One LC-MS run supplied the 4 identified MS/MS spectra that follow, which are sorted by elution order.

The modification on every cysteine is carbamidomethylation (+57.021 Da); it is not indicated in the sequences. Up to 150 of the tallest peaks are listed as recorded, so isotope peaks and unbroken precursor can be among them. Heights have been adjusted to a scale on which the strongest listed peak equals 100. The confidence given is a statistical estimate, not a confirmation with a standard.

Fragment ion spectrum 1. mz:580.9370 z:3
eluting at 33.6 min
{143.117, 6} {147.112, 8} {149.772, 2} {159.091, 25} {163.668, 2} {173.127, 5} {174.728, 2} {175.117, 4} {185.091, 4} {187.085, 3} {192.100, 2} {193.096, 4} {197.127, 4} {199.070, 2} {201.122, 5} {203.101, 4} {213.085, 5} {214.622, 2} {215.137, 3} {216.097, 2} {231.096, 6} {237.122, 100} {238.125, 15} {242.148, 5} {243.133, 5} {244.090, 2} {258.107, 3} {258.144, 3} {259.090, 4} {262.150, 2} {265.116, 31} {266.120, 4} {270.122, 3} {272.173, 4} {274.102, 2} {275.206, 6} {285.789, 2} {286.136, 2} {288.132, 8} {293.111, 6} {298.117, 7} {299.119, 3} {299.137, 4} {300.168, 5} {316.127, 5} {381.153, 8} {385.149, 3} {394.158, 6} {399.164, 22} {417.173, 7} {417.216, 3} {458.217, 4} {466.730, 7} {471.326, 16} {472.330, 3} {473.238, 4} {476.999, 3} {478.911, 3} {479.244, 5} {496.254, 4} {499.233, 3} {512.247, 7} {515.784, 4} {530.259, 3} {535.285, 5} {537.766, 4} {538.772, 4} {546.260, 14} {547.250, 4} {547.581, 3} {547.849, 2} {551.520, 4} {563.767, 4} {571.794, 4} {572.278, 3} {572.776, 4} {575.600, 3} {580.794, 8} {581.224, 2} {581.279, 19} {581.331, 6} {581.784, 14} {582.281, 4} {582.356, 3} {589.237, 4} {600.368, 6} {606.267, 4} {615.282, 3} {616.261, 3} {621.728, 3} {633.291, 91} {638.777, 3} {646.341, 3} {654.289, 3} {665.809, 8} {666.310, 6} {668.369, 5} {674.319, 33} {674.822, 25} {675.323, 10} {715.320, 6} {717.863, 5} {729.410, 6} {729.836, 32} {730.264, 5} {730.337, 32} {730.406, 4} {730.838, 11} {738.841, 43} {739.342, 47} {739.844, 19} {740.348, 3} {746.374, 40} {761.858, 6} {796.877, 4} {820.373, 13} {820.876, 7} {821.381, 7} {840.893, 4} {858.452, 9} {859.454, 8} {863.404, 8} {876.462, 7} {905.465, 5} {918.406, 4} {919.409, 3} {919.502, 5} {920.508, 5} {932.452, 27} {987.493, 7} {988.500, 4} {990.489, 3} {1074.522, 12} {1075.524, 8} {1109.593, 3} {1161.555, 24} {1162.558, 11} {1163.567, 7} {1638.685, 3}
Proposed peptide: TYEWSSEEEEPVKK (near certain, 99%)
Matched peaks: {"147.112": "y1", "159.091": "imm(W)", "197.127": "internal PV", "231.096": "internal EE-CO", "237.122": "a2", "238.125": "a2 isotope", "259.090": "internal EE", "265.116": "b2", "266.120": "b2 isotope", "275.206": "y2", "288.132": "internal EW-CO", "293.111": "internal YE", "298.117": "internal EW-H2O", "299.119": "internal EW-H2O isotope", "316.127": "internal EW", "394.158": "b3", "471.326": "y4", "472.330": "y4 isotope", "537.766": "y9++", "547.250": "y13+++", "547.581": "y13+++ isotope", "572.278": "y10-H2O++", "572.776": "y10-H2O++ isotope", "600.368": "y5", "665.809": "y11-NH3++", "666.310": "y11-NH3++ isotope", "674.319": "y11++", "674.822": "y11++ isotope", "675.323": "y11++ 2nd isotope", "729.410": "y6", "729.836": "y12-H2O++", "730.337": "y12-H2O++ isotope", "730.838": "y12-H2O++ 2nd isotope", "738.841": "y12++", "739.342": "y12++ isotope", "739.844": "y12++ 2nd isotope", "740.348": "y12++ 3rd isotope", "820.373": "y13++", "820.876": "y13++ isotope", "821.381": "y13++ 2nd isotope", "858.452": "y7", "859.454": "y7 isotope", "987.493": "y8", "988.500": "y8 isotope", "1074.522": "y9", "1075.524": "y9 isotope", "1161.555": "y10", "1162.558": "y10 isotope", "1163.567": "y10 2nd isotope"}

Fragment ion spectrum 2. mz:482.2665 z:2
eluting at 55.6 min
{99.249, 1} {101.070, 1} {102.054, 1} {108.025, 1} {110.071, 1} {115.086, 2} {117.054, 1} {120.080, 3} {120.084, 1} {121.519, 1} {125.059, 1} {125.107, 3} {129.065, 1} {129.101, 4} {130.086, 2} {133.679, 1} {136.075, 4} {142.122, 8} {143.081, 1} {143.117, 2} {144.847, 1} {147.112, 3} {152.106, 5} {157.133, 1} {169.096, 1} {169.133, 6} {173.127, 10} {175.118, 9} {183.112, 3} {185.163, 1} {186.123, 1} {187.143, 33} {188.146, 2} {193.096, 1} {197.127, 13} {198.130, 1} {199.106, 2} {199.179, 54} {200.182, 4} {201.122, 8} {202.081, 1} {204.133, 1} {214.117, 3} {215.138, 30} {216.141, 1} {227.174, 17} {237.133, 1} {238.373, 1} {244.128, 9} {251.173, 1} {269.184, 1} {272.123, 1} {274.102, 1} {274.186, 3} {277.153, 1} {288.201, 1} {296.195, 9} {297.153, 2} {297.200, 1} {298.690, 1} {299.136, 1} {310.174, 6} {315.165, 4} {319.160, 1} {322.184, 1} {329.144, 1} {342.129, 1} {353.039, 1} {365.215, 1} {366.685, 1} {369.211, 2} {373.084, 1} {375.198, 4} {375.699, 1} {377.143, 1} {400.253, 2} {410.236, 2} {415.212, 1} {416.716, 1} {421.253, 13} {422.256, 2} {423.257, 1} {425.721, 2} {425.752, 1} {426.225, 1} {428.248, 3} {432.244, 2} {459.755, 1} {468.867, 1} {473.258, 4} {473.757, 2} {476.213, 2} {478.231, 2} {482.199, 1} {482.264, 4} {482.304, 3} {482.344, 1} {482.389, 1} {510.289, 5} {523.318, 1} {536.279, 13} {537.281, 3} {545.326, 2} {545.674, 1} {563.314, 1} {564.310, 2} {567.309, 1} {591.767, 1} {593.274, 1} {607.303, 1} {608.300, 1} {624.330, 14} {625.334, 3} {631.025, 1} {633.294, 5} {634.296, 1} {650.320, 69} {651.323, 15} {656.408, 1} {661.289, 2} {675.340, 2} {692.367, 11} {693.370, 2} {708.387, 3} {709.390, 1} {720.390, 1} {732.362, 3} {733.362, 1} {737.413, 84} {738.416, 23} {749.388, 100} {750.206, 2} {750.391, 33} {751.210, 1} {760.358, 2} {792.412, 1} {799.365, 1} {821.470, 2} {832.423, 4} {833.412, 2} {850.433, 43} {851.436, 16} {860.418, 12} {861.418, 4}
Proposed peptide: LTVNDFVR (near certain, 99%)
Matched peaks: {"120.080": "imm(F)", "173.127": "internal TV-CO", "175.118": "y1", "183.112": "internal TV-H2O", "186.123": "internal VN-CO", "187.143": "a2", "188.146": "a2 isotope", "197.127": "b2-H2O", "198.130": "b2-H2O isotope", "201.122": "internal TV", "214.117": "internal VN", "215.138": "b2", "216.141": "b2 isotope", "274.186": "y2", "296.195": "b3-H2O", "297.153": "internal TVN-H2O", "297.200": "b3-H2O isotope", "315.165": "internal TVN", "329.144": "internal VND", "366.685": "y6-NH3++", "375.198": "y6++", "375.699": "y6++ isotope", "377.143": "internal NDF", "400.253": "a4", "410.236": "b4-H2O", "416.716": "y7-H2O++", "421.253": "y3", "422.256": "y3 isotope", "425.721": "y7++", "426.225": "y7++ isotope", "428.248": "b4", "473.258": "prec-H2O++", "473.757": "prec-H2O++ isotope", "476.213": "internal VNDF", "482.264": "prec++", "536.279": "y4", "537.281": "y4 isotope", "633.294": "y5-NH3", "634.296": "y5-NH3 isotope", "650.320": "y5", "651.323": "y5 isotope", "732.362": "y6-NH3", "733.362": "y6-NH3 isotope", "749.388": "y6", "750.391": "y6 isotope", "832.423": "y7-H2O", "833.412": "y7-NH3", "850.433": "y7", "851.436": "y7 isotope"}
Probable co-eluting peptide: LIINSLYK/2 at m/z 482.30, with y1 147.112, b2 227.174, y2 310.174, y3 423.257, y4 510.289, y5 624.330, y6 737.413

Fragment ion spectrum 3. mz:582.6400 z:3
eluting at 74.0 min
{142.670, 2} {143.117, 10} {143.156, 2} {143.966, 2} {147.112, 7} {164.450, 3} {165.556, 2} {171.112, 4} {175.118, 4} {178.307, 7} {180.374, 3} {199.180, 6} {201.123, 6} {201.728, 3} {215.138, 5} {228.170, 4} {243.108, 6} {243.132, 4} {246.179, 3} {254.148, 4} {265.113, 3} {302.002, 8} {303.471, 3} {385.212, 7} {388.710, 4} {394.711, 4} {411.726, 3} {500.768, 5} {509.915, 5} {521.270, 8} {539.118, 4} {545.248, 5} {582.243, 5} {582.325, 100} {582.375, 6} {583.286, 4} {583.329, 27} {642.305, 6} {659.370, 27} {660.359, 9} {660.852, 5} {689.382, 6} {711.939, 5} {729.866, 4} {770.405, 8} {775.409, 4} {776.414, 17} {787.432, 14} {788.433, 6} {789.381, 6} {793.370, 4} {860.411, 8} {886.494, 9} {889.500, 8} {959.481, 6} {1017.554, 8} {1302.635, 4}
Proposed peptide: VEQGLDFAVQGQLDVK (very likely, 90%)
Matched peaks: {"147.112": "y1", "201.123": "a2", "228.170": "y2-H2O", "246.179": "y2", "385.212": "y7-H2O++", "642.305": "b6", "659.370": "y6", "770.405": "y7-NH3", "787.432": "y7", "788.433": "y7 isotope", "789.381": "b7", "860.411": "b8", "886.494": "y8", "959.481": "b9"}

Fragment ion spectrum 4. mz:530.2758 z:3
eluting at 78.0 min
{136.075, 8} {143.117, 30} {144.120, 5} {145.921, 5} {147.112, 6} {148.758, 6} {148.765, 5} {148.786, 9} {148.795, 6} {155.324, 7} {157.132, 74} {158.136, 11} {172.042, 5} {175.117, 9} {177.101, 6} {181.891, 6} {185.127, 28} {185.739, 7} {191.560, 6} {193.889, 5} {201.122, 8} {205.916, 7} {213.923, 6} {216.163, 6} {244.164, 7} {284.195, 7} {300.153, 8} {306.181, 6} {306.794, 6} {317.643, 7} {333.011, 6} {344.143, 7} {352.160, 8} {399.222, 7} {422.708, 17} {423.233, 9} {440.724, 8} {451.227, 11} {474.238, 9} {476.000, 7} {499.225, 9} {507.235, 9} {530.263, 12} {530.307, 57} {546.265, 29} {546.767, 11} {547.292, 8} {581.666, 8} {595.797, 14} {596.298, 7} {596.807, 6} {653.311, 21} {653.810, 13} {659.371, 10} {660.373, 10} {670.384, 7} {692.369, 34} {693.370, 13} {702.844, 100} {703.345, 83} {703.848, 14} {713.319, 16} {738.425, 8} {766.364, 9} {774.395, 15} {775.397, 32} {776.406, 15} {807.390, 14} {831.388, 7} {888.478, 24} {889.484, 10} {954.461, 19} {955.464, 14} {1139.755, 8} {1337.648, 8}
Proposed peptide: AIVDVHFDPTTAFR (near certain, 99%)
Matched peaks: {"157.132": "a2", "158.136": "a2 isotope", "175.117": "y1", "185.127": "b2", "284.195": "b3", "300.153": "internal PTT", "352.160": "internal DVH", "399.222": "b4", "451.227": "internal VDVH", "499.225": "internal DVHF", "546.265": "y9++", "546.767": "y9++ isotope", "595.797": "y10++", "596.298": "y10++ isotope", "653.311": "y11++", "653.810": "y11++ isotope", "692.369": "y6", "693.370": "y6 isotope", "702.844": "y12++", "703.345": "y12++ isotope", "703.848": "y12++ 2nd isotope", "807.390": "y7", "954.461": "y8", "955.464": "y8 isotope"}

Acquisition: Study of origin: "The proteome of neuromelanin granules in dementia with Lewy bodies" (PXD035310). Source species: Homo sapiens. Digest: trypsin. Run on Orbitrap Fusion Lumos, fragmented with HCD.